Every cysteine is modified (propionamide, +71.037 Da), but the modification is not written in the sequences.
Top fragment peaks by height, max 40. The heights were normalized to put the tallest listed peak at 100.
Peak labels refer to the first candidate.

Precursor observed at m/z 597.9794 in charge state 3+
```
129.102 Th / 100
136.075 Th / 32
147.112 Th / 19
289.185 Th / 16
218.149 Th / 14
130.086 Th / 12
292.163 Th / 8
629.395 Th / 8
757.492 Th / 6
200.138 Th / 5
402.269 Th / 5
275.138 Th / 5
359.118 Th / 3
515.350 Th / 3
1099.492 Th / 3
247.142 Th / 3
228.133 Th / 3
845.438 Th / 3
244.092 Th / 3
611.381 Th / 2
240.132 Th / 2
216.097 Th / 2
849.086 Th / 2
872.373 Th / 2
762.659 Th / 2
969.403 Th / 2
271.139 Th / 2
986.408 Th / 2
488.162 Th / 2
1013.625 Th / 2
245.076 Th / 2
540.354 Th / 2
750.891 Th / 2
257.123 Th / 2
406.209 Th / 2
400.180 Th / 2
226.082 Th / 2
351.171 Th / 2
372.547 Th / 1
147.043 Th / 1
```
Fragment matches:
129.10 y1-H2O
130.09 y1-NH3
136.08 immonium Y
147.11 y1
200.14 y2-H2O
216.10 NE-CO internal
218.15 y2
226.08 NE-H2O internal
228.13 NI internal
244.09 NE internal
245.08 ED internal
257.12 QQ internal
275.14 b2-NH3
289.19 y3
292.16 b2
359.12 NED internal
402.27 y4
406.21 b3
488.16 NEDE internal
515.35 y5
629.40 y6
750.89 y13²⁺
757.49 y7
Shortlist:
- YKNEDEQQKNIIAAK: 0.99
Molecular formula: C77H126N22O27 | Monoisotopic mass: 1790.9163 Da | Precursor error: +0.1 ppm | Intensity explained: 87% | Cleavages seen: 9 of 14 | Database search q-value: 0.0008 | Precursor neutral mass: 1790.916 Da

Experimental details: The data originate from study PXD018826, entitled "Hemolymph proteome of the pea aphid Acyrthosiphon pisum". The sample was sourced from Acyrthosiphon pisum. The sample: strain: LL01; material: hemolymph; extract: hemolymph supernatant, 2D gel spot, trypsin digest; fraction: 2D gel spot 7. The protease here was trypsin. MS used: Q Exactive.